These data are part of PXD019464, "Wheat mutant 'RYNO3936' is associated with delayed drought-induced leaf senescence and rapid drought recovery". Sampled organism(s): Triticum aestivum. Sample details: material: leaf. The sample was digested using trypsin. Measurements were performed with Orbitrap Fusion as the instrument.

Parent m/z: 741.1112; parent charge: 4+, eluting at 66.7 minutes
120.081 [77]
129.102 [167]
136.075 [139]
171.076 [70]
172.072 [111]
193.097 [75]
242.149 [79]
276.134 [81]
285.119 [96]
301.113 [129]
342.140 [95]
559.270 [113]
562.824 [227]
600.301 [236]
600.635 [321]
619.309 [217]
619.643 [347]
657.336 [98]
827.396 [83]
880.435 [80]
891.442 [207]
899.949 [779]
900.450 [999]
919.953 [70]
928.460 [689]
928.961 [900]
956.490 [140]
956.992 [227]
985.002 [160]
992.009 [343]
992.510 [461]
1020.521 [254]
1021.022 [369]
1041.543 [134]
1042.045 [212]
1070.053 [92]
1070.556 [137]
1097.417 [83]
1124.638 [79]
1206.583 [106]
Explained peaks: nothing assigned
ID: no reliable match